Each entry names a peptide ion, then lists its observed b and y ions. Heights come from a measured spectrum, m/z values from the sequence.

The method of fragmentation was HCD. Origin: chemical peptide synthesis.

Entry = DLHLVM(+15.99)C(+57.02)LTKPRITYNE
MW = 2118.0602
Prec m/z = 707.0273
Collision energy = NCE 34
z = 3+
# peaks
148.0604 (rel. int. 44.1) <y1>, 229.1183 (rel. int. 9.4) <b2>, 240.1343 (rel. int. 2.9) <b4++>, 262.1034 (rel. int. 20.5) <y2>, 363.1862 (rel. int. 5.4) <b6++>, 366.1772 (rel. int. 100.0) <b3>, 398.2034 (rel. int. 2.3) <y6++>, 425.1667 (rel. int. 1.9) <y3>,
443.2015 (rel. int. 3.7) <b7++>, 479.2613 (rel. int. 36.2) <b4>, 510.7773 (rel. int. 4.1) <y8++>, 550.2674 (rel. int. 3.1) <b9++>, 561.3011 (rel. int. 8.1) <y9++>, 578.3297 (rel. int. 19.7) <b5>, 697.8585 (rel. int. 6.6) <y11++>, 725.3651 (rel. int. 13.1) <b6>,
771.3762 (rel. int. 9.1) <y12++>, 795.3995 (rel. int. 4.3) <y6>, 797.4338 (rel. int. 1.6) <b13++>, 820.9104 (rel. int. 11.2) <y13++>, 847.9576 (rel. int. 1.9) <b14++>, 877.4524 (rel. int. 14.7) <y14++>, 885.3958 (rel. int. 7.6) <b7>, 892.4523 (rel. int. 50.0) <y7>,
929.4893 (rel. int. 3.7) <b15++>, 945.9819 (rel. int. 7.1) <y15++>, 986.5108 (rel. int. 4.0) <b16++>, 998.4798 (rel. int. 2.0) <b8>, 1020.5472 (rel. int. 11.2) <y8>, 1121.5950 (rel. int. 18.0) <y9>, 1234.6790 (rel. int. 3.9) <y10>, 1394.7097 (rel. int. 1.9) <y11>
//

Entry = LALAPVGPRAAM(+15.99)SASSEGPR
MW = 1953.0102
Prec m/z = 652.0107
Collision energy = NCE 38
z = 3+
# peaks
175.1190 (rel. int. 9.7) <y1>, 185.1284 (rel. int. 100.0) <b2>, 272.1717 (rel. int. 2.1) <y2>, 298.2125 (rel. int. 51.4) <b3>, 329.1932 (rel. int. 44.8) <y3>, 369.2496 (rel. int. 2.6) <b4>, 458.2358 (rel. int. 2.6) <y4>, 545.2678 (rel. int. 7.6) <y5>,
632.2998 (rel. int. 16.9) <y6>, 666.8199 (rel. int. 5.6) <y13++>, 695.3306 (rel. int. 30.9) <y14++>, 703.3369 (rel. int. 15.5) <y7>, 744.8648 (rel. int. 11.5) <y15++>, 790.3690 (rel. int. 13.3) <y8>, 793.3912 (rel. int. 49.9) <y16++>, 828.9097 (rel. int. 12.5) <y17++>,
885.4518 (rel. int. 7.7) <y18++>, 890.4565 (rel. int. 2.7) <b19++>, 920.9703 (rel. int. 6.5) <y19++>
//

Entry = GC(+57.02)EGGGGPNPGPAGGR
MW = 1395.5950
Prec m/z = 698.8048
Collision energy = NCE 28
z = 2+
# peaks
175.1190 (rel. int. 6.0) <y1>, 218.0594 (rel. int. 16.6) <b2>, 232.1404 (rel. int. 4.0) <y2>, 289.1619 (rel. int. 12.1) <y3>, 347.1020 (rel. int. 7.1) <b3>, 411.7145 (rel. int. 2.7) <y9++>, 457.2518 (rel. int. 19.7) <y5>, 514.2732 (rel. int. 8.0) <y6>,
518.1664 (rel. int. 3.3) <b6>, 525.7574 (rel. int. 5.8) <y13++>, 575.1879 (rel. int. 7.5) <b7>, 590.2787 (rel. int. 14.0) <y14++>, 611.3260 (rel. int. 100.0) <y7>, 670.2940 (rel. int. 3.4) <y15++>, 725.3689 (rel. int. 3.9) <y8>, 786.2835 (rel. int. 21.5) <b9>,
822.4217 (rel. int. 23.7) <y9>, 879.4431 (rel. int. 14.1) <y10>, 936.4646 (rel. int. 13.8) <y11>, 940.3577 (rel. int. 7.2) <b11>, 993.4861 (rel. int. 9.8) <y12>, 1050.5076 (rel. int. 20.3) <y13>, 1179.5502 (rel. int. 8.8) <y14>
//

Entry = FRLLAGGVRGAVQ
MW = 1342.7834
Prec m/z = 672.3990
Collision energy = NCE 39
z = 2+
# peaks
147.0764 (rel. int. 22.0) <y1>, 246.1448 (rel. int. 6.9) <y2>, 304.1768 (rel. int. 50.9) <b2>, 358.2161 (rel. int. 2.4) <b7++>, 417.2609 (rel. int. 7.2) <b3>, 485.8009 (rel. int. 26.6) <b9++>, 514.3116 (rel. int. 8.0) <b10++>, 549.8302 (rel. int. 8.5) <b11++>,
598.8647 (rel. int. 18.3) <y12++>, 599.3644 (rel. int. 12.7) <b12++>, 601.3820 (rel. int. 11.4) <b5>, 629.3729 (rel. int. 1.9) <y6>, 658.4035 (rel. int. 9.5) <b6>, 686.3944 (rel. int. 10.5) <y7>, 715.4250 (rel. int. 30.9) <b7>, 743.4158 (rel. int. 55.3) <y8>,
814.4530 (rel. int. 100.0) <y9>, 927.5370 (rel. int. 68.6) <y10>, 1040.6211 (rel. int. 87.0) <y11>
//

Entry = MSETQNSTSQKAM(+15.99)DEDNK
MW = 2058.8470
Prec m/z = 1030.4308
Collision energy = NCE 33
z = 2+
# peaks
261.1557 (rel. int. 100.0) <y2>, 348.1224 (rel. int. 17.4) <b3>, 376.1827 (rel. int. 22.4) <y3>, 505.2253 (rel. int. 41.5) <y4>, 577.2286 (rel. int. 21.8) <b5>, 620.2522 (rel. int. 31.3) <y5>, 767.2876 (rel. int. 20.2) <y6>, 838.3247 (rel. int. 38.5) <y7>,
856.8732 (rel. int. 19.3) <y15++>, 966.3833 (rel. int. 19.4) <b9>, 1181.5103 (rel. int. 19.4) <y10>, 1293.5740 (rel. int. 31.4) <b12>, 1369.5900 (rel. int. 31.9) <y12>, 1483.6329 (rel. int. 25.3) <y13>, 1611.6915 (rel. int. 20.0) <y14>, 1799.7058 (rel. int. 22.0) <b16>
//

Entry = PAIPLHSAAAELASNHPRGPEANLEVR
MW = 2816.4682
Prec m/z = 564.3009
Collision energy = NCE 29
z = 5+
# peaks
169.0972 (rel. int. 92.3) <b2>, 175.1190 (rel. int. 23.2) <y1>, 274.1874 (rel. int. 43.0) <y2>, 282.1812 (rel. int. 32.2) <b3>, 315.1921 (rel. int. 26.1) <b6++>, 351.2007 (rel. int. 19.7) <y6++>, 358.7081 (rel. int. 12.1) <b7++>, 379.2340 (rel. int. 9.4) <b4>,
403.2299 (rel. int. 16.0) <y3>, 465.2638 (rel. int. 10.9) <b10++>, 492.3181 (rel. int. 20.1) <b5>, 496.9271 (rel. int. 10.1) <y13+++>, 525.9377 (rel. int. 10.2) <y14+++>, 527.6108 (rel. int. 8.7) <b16+++>, 529.7851 (rel. int. 34.8) <b11++>, 549.6168 (rel. int. 14.2) <y15+++>,
586.3271 (rel. int. 34.2) <b12++>, 587.3115 (rel. int. 20.2) <y16+++>, 611.9955 (rel. int. 11.3) <b18+++>, 619.3360 (rel. int. 100.0) <y11++>, 630.3256 (rel. int. 41.1) <y17+++>, 663.3535 (rel. int. 41.7) <b20+++>, 677.6837 (rel. int. 14.9) <y19+++>, 687.8655 (rel. int. 38.7) <y12++>,
701.3628 (rel. int. 20.3) <y20+++>, 706.3677 (rel. int. 15.9) <b21+++>, 730.3734 (rel. int. 42.1) <y21+++>, 744.8870 (rel. int. 37.8) <y13++>, 788.4030 (rel. int. 58.5) <y14++>, 823.9215 (rel. int. 32.1) <y15++>, 880.4636 (rel. int. 13.3) <y16++>
//

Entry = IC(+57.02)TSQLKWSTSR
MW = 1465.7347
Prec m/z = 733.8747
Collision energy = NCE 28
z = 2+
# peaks
175.1190 (rel. int. 29.0) <y1>, 274.1220 (rel. int. 57.4) <b2>, 363.1987 (rel. int. 19.5) <y3>, 375.1697 (rel. int. 19.1) <b3>, 450.2307 (rel. int. 45.5) <y4>, 546.7935 (rel. int. 14.1) <y9++>, 597.3173 (rel. int. 38.5) <y10++>, 636.3100 (rel. int. 67.7) <y5>,
677.3326 (rel. int. 100.0) <y11++>, 703.3444 (rel. int. 27.5) <b6>, 764.4050 (rel. int. 60.4) <y6>, 877.4890 (rel. int. 42.3) <y7>, 1005.5476 (rel. int. 33.3) <y8>, 1017.5186 (rel. int. 11.8) <b8>, 1092.5796 (rel. int. 30.7) <y9>, 1193.6273 (rel. int. 75.0) <y10>
//

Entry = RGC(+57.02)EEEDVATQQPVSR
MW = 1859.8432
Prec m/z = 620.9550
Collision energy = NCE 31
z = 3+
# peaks
175.1190 (rel. int. 4.8) <y1>, 229.6397 (rel. int. 10.0) <y4++>, 262.1510 (rel. int. 9.3) <y2>, 316.6265 (rel. int. 0.8) <b5++>, 357.6983 (rel. int. 2.0) <y6++>, 361.2194 (rel. int. 4.2) <y3>, 374.1605 (rel. int. 3.0) <b3>, 381.1478 (rel. int. 2.0) <b6++>,
408.2221 (rel. int. 3.0) <y7++>, 438.6613 (rel. int. 7.6) <b7++>, 458.2722 (rel. int. 82.5) <y4>, 488.1955 (rel. int. 4.1) <b8++>, 503.2031 (rel. int. 7.1) <b4>, 523.7140 (rel. int. 3.0) <b9++>, 574.2379 (rel. int. 7.8) <b10++>, 586.3307 (rel. int. 37.5) <y5>,
632.2457 (rel. int. 15.1) <b5>, 638.2672 (rel. int. 0.9) <b11++>, 702.2964 (rel. int. 2.9) <b12++>, 714.3893 (rel. int. 26.0) <y6>, 761.2883 (rel. int. 10.1) <b6>, 815.4370 (rel. int. 37.8) <y7>, 876.3152 (rel. int. 100.0) <b7>, 886.4741 (rel. int. 26.5) <y8>,
975.3836 (rel. int. 35.9) <b8>, 985.5425 (rel. int. 1.0) <y9>, 1046.4208 (rel. int. 27.8) <b9>, 1147.4684 (rel. int. 6.1) <b10>, 1275.5270 (rel. int. 2.9) <b11>, 1403.5856 (rel. int. 1.0) <b12>
//

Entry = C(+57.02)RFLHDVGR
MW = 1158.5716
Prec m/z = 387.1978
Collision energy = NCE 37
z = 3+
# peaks
175.1190 (rel. int. 64.6) <y1>, 232.1404 (rel. int. 24.0) <y2>, 232.6074 (rel. int. 1.4) <b3++>, 292.1510 (rel. int. 15.1) <y5++>, 317.1390 (rel. int. 84.8) <b2>, 331.2088 (rel. int. 100.0) <y3>, 357.6789 (rel. int. 3.2) <b5++>, 415.1923 (rel. int. 8.9) <b6++>,
446.2358 (rel. int. 79.2) <y4>, 464.2075 (rel. int. 57.8) <b3>, 577.2915 (rel. int. 49.4) <b4>, 583.2947 (rel. int. 15.1) <y5>
//